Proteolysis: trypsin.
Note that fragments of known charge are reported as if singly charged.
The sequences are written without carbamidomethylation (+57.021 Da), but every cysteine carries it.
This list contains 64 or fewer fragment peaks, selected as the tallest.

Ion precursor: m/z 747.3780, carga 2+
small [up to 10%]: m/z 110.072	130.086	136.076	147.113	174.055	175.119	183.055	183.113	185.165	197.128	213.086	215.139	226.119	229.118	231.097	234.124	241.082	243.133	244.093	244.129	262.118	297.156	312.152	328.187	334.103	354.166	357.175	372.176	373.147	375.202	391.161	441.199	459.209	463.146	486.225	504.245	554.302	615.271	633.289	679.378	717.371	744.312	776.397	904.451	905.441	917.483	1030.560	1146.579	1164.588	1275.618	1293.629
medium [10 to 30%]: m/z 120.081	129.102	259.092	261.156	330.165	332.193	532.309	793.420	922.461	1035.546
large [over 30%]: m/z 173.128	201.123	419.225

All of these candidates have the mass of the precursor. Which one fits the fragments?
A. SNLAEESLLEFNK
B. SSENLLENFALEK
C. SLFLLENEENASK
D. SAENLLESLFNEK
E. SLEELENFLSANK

The answer is E.

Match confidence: 99%
What each peak is: 120.08: F immonium, 129.10: y(1)-H2O, 130.09: y(1)-NH3, 147.11: y(1), 173.13: a(2), 183.11: b(2)-H2O, 201.12: b(2), 215.14: int. LE-CO, 231.10: int. EE-CO, 234.12: int. NF-CO, 241.08: int. EE-H2O, 243.13: int. LE, 244.09: int. EN, 244.13: y(2)-NH3, 259.09: int. EE, 261.16: y(2), 262.12: int. NF, 312.15: b(3)-H2O, 330.17: b(3), 332.19: y(3), 354.17: int. LEE-H2O, 357.18: int. LEN, 372.18: int. LEE, 375.20: int. NFL, 391.16: int. ENF, 419.23: y(4), 441.20: b(4)-H2O, 459.21: b(4), 504.25: int. LENF, 532.31: y(5), 679.38: y(6), 776.40: y(7)-NH3, 793.42: y(7), 904.45: y(8)-H2O, 905.44: y(8)-NH3, 922.46: y(8), 1035.55: y(9), 1146.58: y(10)-H2O, 1164.59: y(10), 1275.62: y(11)-H2O, 1293.63: y(11)